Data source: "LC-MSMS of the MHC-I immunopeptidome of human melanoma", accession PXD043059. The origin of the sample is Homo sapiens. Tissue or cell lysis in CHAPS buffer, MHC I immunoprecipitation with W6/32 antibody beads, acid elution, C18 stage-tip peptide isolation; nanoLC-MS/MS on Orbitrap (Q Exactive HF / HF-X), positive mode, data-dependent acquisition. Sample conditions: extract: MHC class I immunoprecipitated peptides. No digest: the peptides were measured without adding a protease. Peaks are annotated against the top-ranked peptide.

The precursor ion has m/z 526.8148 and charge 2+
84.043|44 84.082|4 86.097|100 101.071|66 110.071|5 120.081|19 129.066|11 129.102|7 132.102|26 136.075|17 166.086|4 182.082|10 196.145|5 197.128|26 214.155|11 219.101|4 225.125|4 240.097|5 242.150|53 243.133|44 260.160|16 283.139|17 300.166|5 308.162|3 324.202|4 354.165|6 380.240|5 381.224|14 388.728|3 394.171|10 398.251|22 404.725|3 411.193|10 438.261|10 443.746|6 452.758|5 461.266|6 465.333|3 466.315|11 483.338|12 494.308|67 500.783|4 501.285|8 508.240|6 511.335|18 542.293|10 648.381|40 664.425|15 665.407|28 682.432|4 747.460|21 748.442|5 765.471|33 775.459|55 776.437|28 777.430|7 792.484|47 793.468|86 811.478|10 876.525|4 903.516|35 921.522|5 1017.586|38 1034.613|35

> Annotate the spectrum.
[(132.102, "y1"), (260.160, "y2"), (542.293, "y5"), (811.478, "y7"), (242.150, "b2"), (398.251, "b3"), (511.335, "b4"), (665.407, "b6"), (793.468, "b7"), (921.522, "b8"), (461.266, "b8++"), (243.133, "y2-NH3"), (225.125, "b2-NH3"), (380.240, "b3-H2O"), (381.224, "b3-NH3"), (494.308, "b4-NH3"), (648.381, "b6-NH3"), (324.202, "b6-H2O++"), (775.459, "b7-H2O"), (776.437, "b7-NH3"), (388.728, "b7-NH3++"), (903.516, "b8-H2O"), (452.758, "b8-NH3++"), (101.071, "a1"), (214.155, "a2"), (483.338, "a4"), (765.471, "a7"), (283.139, "internal-PGQ"), (84.043, "Q-NH3 immonium"), (86.097, "L/I immonium")]

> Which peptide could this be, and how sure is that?
QLRLPGQQL
Match probability: 99%